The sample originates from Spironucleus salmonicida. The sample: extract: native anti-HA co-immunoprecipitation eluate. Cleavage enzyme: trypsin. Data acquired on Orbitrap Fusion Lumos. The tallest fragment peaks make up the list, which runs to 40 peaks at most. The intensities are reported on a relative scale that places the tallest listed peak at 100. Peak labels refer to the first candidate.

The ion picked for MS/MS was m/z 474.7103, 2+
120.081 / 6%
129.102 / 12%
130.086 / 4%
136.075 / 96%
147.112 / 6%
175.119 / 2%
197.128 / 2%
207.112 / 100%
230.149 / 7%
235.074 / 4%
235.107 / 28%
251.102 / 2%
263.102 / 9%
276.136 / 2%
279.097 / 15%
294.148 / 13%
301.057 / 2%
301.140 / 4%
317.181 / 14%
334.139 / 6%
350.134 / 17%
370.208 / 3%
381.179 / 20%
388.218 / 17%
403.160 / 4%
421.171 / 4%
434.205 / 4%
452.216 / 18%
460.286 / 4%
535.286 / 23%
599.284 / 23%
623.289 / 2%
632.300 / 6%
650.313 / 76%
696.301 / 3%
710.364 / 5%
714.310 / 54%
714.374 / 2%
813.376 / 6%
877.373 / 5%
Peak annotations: 147.112 is y1, 294.148 is y2, 381.179 is y3, 452.216 is y4, 599.284 is y5, 714.310 is y6, 877.373 is y7, 235.107 is b2, 350.134 is b3, 129.102 is y1-H2O, 130.086 is y1-NH3, 230.149 is y2-CH4SO, 276.136 is y2-H2O, 317.181 is y3-CH4SO, 388.218 is y4-CH4SO, 434.205 is y4-H2O, 535.286 is y5-CH4SO, 650.313 is y6-CH4SO, 696.301 is y6-H2O, 813.376 is y7-CH4SO, 207.112 is a2, 235.074 is SM[Oxidation] internal, 251.102 is YD-CO internal, 263.102 is DF internal, 279.097 is YD internal, 334.139 is DFA internal, 421.171 is DFAS internal, 120.081 is Imm-F, 136.075 is Imm-Y
Possible peptides:
1. AYDFASM[Oxidation]K, probability 99%
PTMs: oxidation on M7; Theoretical neutral mass: 947.4059 Da; Error: +0.2 ppm; Matched intensity: 94%; Protein's organism: Spironucleus salmonicida; Order taken from the database: none